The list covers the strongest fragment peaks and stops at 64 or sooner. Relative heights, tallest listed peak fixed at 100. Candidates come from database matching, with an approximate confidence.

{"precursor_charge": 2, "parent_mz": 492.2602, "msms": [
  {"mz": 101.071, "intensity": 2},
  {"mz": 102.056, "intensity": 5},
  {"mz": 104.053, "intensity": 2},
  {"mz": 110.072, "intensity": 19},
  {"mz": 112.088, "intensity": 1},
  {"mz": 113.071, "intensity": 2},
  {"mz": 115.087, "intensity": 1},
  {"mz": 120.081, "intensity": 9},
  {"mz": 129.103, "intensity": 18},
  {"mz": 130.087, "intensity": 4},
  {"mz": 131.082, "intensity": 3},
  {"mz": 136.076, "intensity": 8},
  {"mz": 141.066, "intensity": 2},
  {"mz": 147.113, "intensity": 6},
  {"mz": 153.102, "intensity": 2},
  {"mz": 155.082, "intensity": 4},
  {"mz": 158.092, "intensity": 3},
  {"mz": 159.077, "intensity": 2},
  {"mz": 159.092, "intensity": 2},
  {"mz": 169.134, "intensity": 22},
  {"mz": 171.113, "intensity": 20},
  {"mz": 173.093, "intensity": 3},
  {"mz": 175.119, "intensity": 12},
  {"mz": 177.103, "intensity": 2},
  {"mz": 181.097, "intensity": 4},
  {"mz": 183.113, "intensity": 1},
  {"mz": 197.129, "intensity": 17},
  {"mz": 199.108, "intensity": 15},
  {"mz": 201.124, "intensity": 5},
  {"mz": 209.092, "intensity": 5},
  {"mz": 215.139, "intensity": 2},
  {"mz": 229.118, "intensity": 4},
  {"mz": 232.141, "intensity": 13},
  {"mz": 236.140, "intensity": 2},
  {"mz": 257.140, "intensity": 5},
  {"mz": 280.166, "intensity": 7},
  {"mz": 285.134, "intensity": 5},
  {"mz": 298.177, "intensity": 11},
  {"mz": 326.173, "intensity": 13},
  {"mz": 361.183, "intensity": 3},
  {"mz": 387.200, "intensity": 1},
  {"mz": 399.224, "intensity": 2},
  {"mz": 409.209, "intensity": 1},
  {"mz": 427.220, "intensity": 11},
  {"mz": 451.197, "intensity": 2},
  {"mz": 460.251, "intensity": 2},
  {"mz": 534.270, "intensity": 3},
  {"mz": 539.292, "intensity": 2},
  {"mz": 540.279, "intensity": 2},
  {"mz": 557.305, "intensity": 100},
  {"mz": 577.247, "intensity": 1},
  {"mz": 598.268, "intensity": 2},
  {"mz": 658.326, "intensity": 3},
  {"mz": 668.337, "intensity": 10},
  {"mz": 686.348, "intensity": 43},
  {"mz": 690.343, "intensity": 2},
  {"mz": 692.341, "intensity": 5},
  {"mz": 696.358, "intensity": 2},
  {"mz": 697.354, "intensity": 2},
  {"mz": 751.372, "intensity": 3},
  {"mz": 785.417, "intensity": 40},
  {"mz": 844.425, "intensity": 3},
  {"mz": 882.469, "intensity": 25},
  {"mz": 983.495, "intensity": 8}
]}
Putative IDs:
1) TPVEPVEGR	almost certain, 99%
Modifications: none | Elemental formula: C42H70N12O15 | Error: -2.6 ppm | Share of listed intensity explained: 73% | Taxon: Trypanosoma brucei | Residues the ladder does not order: none
Labelled peaks: y1 at 175.119 | y2 at 232.141 | y3 at 361.183 | y4 at 460.251 | y5 at 557.305 | y6 at 686.348 | y7 at 785.417 | y8 at 882.469 | b2 at 199.108 | b3 at 298.177 | b4 at 427.220 | y1-NH3 at 158.092 | y5-H2O at 539.292 | y5-NH3 at 540.279 | y6-H2O at 668.337 | b2-H2O at 181.097 | b3-H2O at 280.166 | b4-H2O at 409.209 | a2 at 171.113 | a4 at 399.224 | int(PV-CO) at 169.134 | int(PV) at 197.129 | int(VE-CO) at 201.124 | int(VE) at 229.118 | int(PVE) at 326.173 | imm. E at 102.056 | imm. R-NH3 at 112.088

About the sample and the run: Organism of origin: Trypanosoma brucei. Sample details: material: cells; time: bloodstream form. Digestion: trypsin. Measurements were performed with Q Exactive as the instrument. The peak lists were processed by MaxQuant, which moves fragments of known charge to their 1+ m/z.